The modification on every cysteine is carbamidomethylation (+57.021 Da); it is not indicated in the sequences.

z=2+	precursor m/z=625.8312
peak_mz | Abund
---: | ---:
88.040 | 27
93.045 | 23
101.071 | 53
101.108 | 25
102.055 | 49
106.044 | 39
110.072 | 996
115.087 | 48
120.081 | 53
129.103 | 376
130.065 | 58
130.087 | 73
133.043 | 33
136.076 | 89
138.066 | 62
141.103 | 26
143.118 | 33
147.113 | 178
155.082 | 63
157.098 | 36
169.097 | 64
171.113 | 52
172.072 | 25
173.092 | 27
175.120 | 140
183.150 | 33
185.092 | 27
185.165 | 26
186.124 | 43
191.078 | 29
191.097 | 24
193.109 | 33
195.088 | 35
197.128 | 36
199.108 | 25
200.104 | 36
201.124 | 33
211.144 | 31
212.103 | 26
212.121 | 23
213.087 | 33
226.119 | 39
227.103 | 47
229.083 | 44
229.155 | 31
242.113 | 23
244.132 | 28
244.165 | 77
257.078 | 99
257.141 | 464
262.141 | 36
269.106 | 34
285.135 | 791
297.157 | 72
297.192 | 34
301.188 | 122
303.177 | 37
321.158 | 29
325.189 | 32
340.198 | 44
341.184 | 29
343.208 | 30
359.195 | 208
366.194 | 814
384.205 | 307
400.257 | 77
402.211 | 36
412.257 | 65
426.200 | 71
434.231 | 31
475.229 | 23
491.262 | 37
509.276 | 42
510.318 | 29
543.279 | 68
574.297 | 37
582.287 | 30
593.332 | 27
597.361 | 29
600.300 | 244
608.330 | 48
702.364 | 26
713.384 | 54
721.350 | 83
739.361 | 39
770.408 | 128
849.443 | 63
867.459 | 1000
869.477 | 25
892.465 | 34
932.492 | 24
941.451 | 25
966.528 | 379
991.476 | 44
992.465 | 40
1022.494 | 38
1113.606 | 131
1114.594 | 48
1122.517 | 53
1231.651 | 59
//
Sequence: HFVPGIGPSPDK
Confidence: 99%
Precursor error: +1.9 ppm
Share of listed intensity explained: 71%
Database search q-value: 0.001
Protein match: Catalase (bca2, A0ABY3YYN6)
Species: Streptomyces rimosus
Observed mass: 1249.648 Da
Residues whose order the peaks leave open: P8-S9
What each peak is: {"88.040": "imm D", "101.108": "imm K", "110.072": "imm H", "120.081": "imm F", "129.103": "y1-H2O", "130.087": "y1-NH3", "143.118": "GI-CO internal", "147.113": "y1", "155.082": "PG internal", "157.098": "PS-CO internal", "171.113": "GI internal", "185.092": "PS internal", "197.128": "VP internal", "213.087": "PD internal", "242.113": "GPS internal", "244.132": "y2-H2O", "257.141": "a2", "262.141": "y2", "285.135": "b2", "325.189": "PGIG internal", "341.184": "y3-H2O", "359.195": "y3", "366.194": "b3-H2O", "384.205": "b3", "434.231": "y9++", "509.276": "PGIGPS internal", "543.279": "y5", "582.287": "y6-H2O", "600.300": "y6", "713.384": "y7", "770.408": "y8", "849.443": "y9-H2O", "867.459": "y9", "892.465": "b9", "966.528": "y10", "1113.606": "y11"}

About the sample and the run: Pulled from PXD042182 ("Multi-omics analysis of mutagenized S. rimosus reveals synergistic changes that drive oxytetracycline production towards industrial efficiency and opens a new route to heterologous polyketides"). The material is from Streptomyces rimosus subsp. rimosus. Experimental condition: material: cells. Digestion of the proteins employed trypsin. MS/MS acquired on Q Exactive HF. Peaks come from MaxQuant's processed lists, in which most multiply charged fragments are given as 1+.